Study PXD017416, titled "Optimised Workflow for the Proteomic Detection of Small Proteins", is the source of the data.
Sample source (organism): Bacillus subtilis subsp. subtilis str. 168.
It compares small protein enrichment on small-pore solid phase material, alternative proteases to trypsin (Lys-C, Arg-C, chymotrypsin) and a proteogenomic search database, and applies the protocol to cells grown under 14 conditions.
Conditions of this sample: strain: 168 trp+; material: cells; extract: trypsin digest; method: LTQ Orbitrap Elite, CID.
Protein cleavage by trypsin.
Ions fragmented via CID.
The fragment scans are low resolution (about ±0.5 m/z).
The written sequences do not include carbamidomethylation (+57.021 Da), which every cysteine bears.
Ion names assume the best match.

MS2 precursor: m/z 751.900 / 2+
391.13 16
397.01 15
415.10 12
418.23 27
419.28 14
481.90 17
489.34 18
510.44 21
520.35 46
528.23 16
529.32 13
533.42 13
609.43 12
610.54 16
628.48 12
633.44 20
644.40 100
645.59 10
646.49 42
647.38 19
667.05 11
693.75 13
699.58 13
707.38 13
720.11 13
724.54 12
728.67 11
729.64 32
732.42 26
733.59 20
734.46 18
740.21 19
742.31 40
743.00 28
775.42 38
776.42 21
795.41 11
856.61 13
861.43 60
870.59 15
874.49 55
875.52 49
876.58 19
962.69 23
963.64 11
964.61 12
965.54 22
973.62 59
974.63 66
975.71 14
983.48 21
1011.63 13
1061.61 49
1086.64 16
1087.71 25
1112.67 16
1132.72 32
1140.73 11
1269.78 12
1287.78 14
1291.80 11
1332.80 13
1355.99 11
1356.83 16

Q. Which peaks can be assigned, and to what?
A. 391.13 -> y3, 520.35 -> y4, 633.44 -> y5, 732.42 -> y6, 861.43 -> y7, 974.63 -> y8, 1061.61 -> y9, 1132.72 -> y10, 1332.80 -> y12, 667.05 -> y12++, 870.59 -> b9, 1112.67 -> b11, 1356.83 -> b13, 743.00 -> precursor-H2O++, 975.71 -> y8 M+1

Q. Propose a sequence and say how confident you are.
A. AVSIASLEVLEDEK
Est. probability: 99%

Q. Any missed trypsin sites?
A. None present.

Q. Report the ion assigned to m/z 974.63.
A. m/z 974.63 is due to y8, that is, the last 8 residues (LEVLEDEK), charge 1+.